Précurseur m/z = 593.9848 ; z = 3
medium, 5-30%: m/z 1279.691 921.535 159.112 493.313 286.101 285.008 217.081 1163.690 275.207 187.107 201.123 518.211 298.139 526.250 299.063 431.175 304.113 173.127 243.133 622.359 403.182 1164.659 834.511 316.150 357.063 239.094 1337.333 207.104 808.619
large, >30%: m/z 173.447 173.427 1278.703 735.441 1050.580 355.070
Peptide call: VSDTVDIESVLEAFKK (almost certain, 99%)
PTMs: none
Theoretical neutral mass: 1778.9302 Da
Precursor mass error: +1.3 ppm
Explained intensity: 44%
Backbone bonds with an ion: 10 of 15
Measured neutral mass: 1778.933 Da
Order not shown by the fragments: V1-S2, D3-T4, D6-I7, A13-F14
Assignments: 1278.70 (y11), 735.44 (y6), 1050.58 (y9), 921.54 (y8), 159.11 (a2), 493.31 (y4), 286.10 (SDT-H2O internal), 275.21 (y2), 187.11 (b2), 298.14 (DTV-H2O internal), 431.18 (DTVD internal), 304.11 (SDT internal), 622.36 (y5), 403.18 (b4), 834.51 (y7), 316.15 (DTV internal)

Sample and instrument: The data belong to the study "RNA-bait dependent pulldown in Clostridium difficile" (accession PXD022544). Biological source: Clostridioides difficile 630. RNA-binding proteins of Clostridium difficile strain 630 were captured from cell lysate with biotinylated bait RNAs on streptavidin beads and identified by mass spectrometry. Sample conditions: strain: 630; material: cell lysate; extract: RNA-bait pull-down eluate (streptavidin beads). The digestion used trypsin. The mass spectrometer used was Orbitrap Fusion, with HCD as the fragmentation method.